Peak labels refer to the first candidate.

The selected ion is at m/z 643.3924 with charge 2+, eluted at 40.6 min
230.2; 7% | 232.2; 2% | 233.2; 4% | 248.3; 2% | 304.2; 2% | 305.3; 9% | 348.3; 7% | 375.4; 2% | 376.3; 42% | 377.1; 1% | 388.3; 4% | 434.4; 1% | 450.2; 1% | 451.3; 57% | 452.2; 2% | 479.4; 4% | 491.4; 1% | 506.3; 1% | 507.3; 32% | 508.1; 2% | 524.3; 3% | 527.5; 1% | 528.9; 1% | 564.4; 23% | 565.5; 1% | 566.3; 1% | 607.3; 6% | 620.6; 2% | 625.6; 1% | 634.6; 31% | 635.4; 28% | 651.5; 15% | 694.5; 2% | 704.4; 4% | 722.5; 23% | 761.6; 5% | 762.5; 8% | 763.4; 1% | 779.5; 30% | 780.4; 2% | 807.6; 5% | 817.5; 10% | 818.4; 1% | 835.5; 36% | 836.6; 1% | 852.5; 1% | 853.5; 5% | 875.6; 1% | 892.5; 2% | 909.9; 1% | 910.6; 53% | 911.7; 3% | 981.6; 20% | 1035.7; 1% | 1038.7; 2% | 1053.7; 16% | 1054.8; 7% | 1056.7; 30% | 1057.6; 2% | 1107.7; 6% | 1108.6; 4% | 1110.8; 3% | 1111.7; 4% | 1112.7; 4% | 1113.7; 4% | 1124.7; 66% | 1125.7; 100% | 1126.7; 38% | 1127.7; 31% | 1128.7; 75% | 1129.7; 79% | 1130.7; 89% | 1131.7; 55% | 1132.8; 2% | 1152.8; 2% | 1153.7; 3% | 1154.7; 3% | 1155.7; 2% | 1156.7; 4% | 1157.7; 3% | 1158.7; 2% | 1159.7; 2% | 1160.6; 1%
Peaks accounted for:
- y1, 451.3
- y2, 564.4
- y6, 910.6
- b1, 376.3
- b4, 651.5
- b5, 722.5
- b6, 835.5
- b5-H2O, 704.4
- b6-H2O, 817.5
- a1, 348.3
- a6, 807.6
- precursor-H2O++, 634.6
- b1 isotope, 377.1
- y1 isotope, 452.2
- y2 isotope, 565.5
- b6-H2O isotope, 818.4
- b6 isotope, 836.6
- y6 isotope, 911.7
Best candidate: (tmtpro)-AM(ox)GAALK(tmtpro) - very likely, 95%
Monoisotopic mass: 1284.7721 Da
Intensity explained: 27%
Bonds covered: 4 of 6
Protein: Isoform 2 of Proteolipid protein 2 (PLP2, Q04941-2)
Protein's organism: Homo sapiens
Neutral mass: 1284.770 Da
Stretches of unproven order: M2-A4

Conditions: The sample comes from Homo sapiens. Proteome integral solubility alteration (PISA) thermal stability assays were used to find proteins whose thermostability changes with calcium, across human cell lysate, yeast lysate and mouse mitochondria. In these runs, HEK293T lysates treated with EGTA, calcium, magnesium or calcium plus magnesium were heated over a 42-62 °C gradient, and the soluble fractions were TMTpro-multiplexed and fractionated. Experimental condition: strain: HEK293T; material: cell lysate, soluble fraction after heating; treatment: thermal gradient 42-62 °C (PISA); fraction: 2. The digest was prepared with trypsin. Peptides were fragmented with CID and the spectra were recorded on Orbitrap Eclipse. The fragment scans are low resolution (about ±0.5 m/z).